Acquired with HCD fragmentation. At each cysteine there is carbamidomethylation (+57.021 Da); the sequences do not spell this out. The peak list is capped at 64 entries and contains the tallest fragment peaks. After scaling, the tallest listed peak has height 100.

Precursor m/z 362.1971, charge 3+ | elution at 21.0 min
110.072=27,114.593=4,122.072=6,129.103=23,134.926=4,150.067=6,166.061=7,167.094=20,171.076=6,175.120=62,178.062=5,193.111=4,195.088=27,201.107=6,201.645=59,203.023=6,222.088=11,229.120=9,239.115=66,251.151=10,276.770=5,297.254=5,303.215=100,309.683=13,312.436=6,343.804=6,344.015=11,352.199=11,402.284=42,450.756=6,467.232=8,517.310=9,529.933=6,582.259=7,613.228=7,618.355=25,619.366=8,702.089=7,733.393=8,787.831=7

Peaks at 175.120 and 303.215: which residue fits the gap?
A residue mass of 128.095, that of lysine (K), matches the observed gap of 128.095.

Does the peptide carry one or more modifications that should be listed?
Modifications to report: none.

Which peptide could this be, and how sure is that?
THLDTDVKR
Reliability: 0.99
Runners-up: nothing close

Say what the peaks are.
{"y1": 175.120, "y2": 303.215, "y3": 402.284, "y3(2+)": 201.645, "y4": 517.310, "y5": 618.355, "y5(2+)": 309.683, "y6": 733.393, "b2": 239.115, "b3": 352.199, "b4": 467.232, "int. LD": 229.120, "int. HL": 251.151, "imm(H)": 110.072}

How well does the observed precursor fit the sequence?
Theoretical m/z = 362.1964, thus error = +2.0 ppm.

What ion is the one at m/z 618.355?
The ion at m/z 618.355 is y5, corresponding to the last 5 residues (TDVKR), charge 1+.